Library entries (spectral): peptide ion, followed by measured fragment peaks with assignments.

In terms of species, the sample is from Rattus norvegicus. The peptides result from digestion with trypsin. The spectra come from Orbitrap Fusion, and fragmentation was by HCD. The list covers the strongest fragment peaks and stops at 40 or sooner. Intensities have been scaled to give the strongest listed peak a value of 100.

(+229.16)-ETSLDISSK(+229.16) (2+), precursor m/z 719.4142
[173.149,3.9]
[176.159,4.4]
[186.153,4.9]
[188.159,6.4]
[230.170,77.4] "whole tag"
[230.177,3.4]
[316.150,4.2] "internal SLD"
[331.218,23.2] "a1"
[359.213,36.1] "b1"
[376.276,18.0] "y1"
[416.234,3.9]
[417.198,5.9] "internal TSLD"
[432.266,8.7] "a2"
[460.261,16.1] "b2"
[463.308,18.2] "y2"
[519.298,7.8] "a3"
[529.282,6.3] "b3-H2O"
[547.293,26.7] "b3"
[550.340,31.2] "y3"
[632.382,9.0] "a4"
[642.367,3.9] "b4-H2O"
[660.377,12.4] "b4"
[663.424,37.1] "y4"
[697.401,4.1]
[703.419,4.8]
[710.409,6.8] "precursor-H2O++"
[757.393,4.6] "b5-H2O"
[775.404,100.0] "b5"
[778.451,15.5] "y5"
[888.488,15.7] "b6"
[891.535,7.6] "y6"
[957.510,3.5] "b7-H2O"
[975.520,8.7] "b7"
[978.566,10.4] "y7"
[1062.552,3.6] "b8"
[1079.614,13.3] "y8"
[1080.561,4.7]
[1208.656,6.2]
[1279.695,16.7]
[1282.704,12.7]
Confidence in the match: almost certain